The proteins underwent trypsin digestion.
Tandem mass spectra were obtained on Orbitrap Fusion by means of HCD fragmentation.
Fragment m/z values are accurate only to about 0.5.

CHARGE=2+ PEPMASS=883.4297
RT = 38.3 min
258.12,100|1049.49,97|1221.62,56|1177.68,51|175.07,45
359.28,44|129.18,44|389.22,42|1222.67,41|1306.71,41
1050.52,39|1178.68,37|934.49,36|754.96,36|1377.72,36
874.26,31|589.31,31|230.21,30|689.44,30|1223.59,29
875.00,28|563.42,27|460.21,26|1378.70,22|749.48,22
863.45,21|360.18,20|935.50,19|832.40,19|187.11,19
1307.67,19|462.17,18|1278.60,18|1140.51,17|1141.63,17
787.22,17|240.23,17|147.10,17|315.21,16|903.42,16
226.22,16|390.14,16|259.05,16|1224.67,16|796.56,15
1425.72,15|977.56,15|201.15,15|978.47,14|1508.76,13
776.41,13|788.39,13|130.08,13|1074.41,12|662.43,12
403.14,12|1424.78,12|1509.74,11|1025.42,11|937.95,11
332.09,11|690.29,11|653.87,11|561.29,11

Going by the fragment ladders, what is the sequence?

The precursor m/z of 883.4297 at charge 2+ translates to a neutral mass of 1764.845 Da.

y series | from C-terminus | start H2O + H+ (19.018):
y1 175.07: +156.05 = R
y(n) 462.17: +287.10 = a gap, perhaps M + R, or T + W
y(n) 563.42: +101.25 = T
y(n) 662.43: +99.01 = V
y(n) 749.48: +87.05 = S
y(n) 863.45: +113.97 = N
y(n) 934.49: +71.04 = A
y(n) 1049.49: +115.00 = D
y(n) 1177.68: +128.19 = K/Q
y(n) 1306.71: +129.03 = E
y(n) 1377.72: +71.01 = A
y(n) 1508.76: +131.04 = M
From the end of the y ladder to the whole peptide (MH+): 257.09 = a gap, perhaps A + W, or E + K/Q, or R + T

b series from the N-terminal end, starting value H+ (1.007):
b2 258.12: +257.11 = a gap, perhaps A + W, or E + K/Q, or R + T
b3 389.22: +131.10 = M
b4 460.21: +70.99 = A
b5 589.31: +129.10 = E
b7 832.40: +243.09 = a gap, perhaps D + K/Q, or E + N, or G + W, or R + S
b8 903.42: +71.02 = A

Putting the steps together: (257.11 Da)MAE(K/Q)DANSVT(287.10 Da)R. This is not a full sequence.

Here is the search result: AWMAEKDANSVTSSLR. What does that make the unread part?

257.11 Da is AW, whose residues add up to 257.116.
287.10 Da is SSL, whose residues add up to 287.148.
The whole peptide comes to 1764.846 Da, against 1764.845 measured.

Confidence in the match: 99%
Peak labels: 175.07 y1, 462.17 y4, 563.42 y5, 662.43 y6, 749.48 y7, 863.45 y8, 934.49 y9, 1049.49 y10, 1177.68 y11, 1306.71 y12, 653.87 y12++, 1377.72 y13, 1508.76 y14, 754.96 y14++, 258.12 b2, 389.22 b3, 460.21 b4, 589.31 b5, 832.40 b7, 903.42 b8, 796.56 b15++, 240.23 b2-H2O, 230.21 a2, 561.29 a5, 689.44 y13++ or a6, 874.26 precursor-H2O++, 390.14 b3 isotope, 935.50 y9 isotope, 1050.52 y10 isotope, 1178.68 y11 isotope, 1307.67 y12 isotope, 1378.70 y13 isotope, 1509.74 y14 isotope